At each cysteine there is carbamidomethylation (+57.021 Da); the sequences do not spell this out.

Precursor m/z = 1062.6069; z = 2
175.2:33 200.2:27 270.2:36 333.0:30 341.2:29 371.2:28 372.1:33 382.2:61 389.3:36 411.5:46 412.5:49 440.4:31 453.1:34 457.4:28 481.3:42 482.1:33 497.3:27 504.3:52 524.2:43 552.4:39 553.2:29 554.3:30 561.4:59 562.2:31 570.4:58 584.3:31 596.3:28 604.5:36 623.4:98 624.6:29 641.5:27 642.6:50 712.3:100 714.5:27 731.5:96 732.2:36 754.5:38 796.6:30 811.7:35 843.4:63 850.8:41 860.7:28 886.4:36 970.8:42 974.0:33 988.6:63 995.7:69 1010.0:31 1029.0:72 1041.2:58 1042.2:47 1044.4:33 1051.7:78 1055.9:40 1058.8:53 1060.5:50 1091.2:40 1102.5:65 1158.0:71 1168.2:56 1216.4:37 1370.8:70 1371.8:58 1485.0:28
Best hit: GIVAASAAIGVLLQEGIGDTIR
Match confidence: firm
Other possibilities: none
Elemental formula: C93H162N26O30
Error: +2.0 ppm
Backbone bonds with an ion: 12 of 21
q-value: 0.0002
Protein: 4-hydroxy-3-methylbut-2-en-1-yl diphosphate synthase (flavodoxin) (ispG, A0A2N9AUL0)
Residues: 270-291
Precursor neutral mass: 2123.199 Da
Order taken from the database: G1-V3, A5-A7, G10-L13, G16-I17, T20-I21
Marked peaks: 175.2 y1 +R | 389.3 y3 +TI | 504.3 y4 +D | 561.4 y5 +G | 731.5 y7 +GI | 860.7 y8 +E | 988.6 y9 +Q | 1370.8 y13 | 270.2 b3 +GIV | 341.2 b4 +A | 570.4 b7 +ASA | 641.5 b8 +A | 754.5 b9 +I | 371.2 y3-H2O | 714.5 y7-NH3 | 481.3 b6-H2O | 552.4 b7-H2O | 623.4 b8-H2O | 624.6 b8-H2O isotope | 1371.8 y13 isotope

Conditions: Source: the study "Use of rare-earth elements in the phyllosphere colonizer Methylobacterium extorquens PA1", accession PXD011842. Material from Methylorubrum extorquens PA1 was analysed. The protease here was trypsin. Fragment spectra were generated by HCD and measured on Orbitrap Fusion. The fragment scans are low resolution (about ±0.5 m/z).